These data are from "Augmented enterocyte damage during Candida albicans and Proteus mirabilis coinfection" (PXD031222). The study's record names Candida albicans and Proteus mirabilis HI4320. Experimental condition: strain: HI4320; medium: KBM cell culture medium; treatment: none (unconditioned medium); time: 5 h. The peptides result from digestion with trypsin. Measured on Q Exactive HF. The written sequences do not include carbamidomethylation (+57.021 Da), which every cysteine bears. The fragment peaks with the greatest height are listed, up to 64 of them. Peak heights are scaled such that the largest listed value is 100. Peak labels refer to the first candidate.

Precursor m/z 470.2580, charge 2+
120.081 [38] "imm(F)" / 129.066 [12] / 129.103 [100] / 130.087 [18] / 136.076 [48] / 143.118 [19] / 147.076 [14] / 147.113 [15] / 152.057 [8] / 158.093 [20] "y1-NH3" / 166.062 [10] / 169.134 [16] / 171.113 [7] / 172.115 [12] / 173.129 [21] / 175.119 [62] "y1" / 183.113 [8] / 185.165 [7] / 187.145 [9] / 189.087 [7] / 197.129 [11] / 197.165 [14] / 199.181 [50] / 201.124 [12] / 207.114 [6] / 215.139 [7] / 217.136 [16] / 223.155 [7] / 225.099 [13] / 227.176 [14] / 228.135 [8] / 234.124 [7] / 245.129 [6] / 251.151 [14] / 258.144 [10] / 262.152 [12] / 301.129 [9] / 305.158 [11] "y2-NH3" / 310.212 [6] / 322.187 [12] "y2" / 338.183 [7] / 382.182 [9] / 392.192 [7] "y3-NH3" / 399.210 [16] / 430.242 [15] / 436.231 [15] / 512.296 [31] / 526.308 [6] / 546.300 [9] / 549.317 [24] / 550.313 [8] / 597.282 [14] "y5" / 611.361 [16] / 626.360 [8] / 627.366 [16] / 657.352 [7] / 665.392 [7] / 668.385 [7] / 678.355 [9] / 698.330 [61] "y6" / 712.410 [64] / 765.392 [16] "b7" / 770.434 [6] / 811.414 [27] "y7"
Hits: {"KLTGMSFR": "very strong"}
Modifications: none; Theoretical neutral mass: 938.5008 Da; Mass error: +0.7 ppm; Bond coverage: 5 of 7; Residues whose order the peaks leave open: G4-S6